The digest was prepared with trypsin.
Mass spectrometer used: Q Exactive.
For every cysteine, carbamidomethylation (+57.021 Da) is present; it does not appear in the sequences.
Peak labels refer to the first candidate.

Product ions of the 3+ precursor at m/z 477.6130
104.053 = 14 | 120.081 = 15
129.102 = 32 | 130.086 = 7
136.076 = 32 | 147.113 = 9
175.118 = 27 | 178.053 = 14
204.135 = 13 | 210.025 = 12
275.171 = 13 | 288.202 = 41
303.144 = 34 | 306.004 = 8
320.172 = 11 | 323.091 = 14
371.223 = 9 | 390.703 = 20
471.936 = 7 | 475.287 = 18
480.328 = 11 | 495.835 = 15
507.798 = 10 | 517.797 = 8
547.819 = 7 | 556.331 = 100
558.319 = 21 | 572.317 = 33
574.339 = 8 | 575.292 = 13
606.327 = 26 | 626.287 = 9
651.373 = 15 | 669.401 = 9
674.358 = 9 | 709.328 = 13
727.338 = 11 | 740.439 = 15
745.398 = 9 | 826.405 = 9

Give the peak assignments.
y1 = 175.118, y2 = 288.202, y10 2+ = 556.331, y10 3+ = 371.223, b2 = 320.172, b5 = 575.292, b6 = 674.358, b7 = 745.398, b9 2+ = 507.798, b10 2+ = 572.317, y5-NH3 = 669.401, y6-NH3 = 740.439, y10-NH3 2+ = 547.819, b2-NH3 = 303.144, precursor-NH3 3+ = 471.936, Imm-Y = 136.076

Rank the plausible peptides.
{"YRPGTVALREIR": "99%"}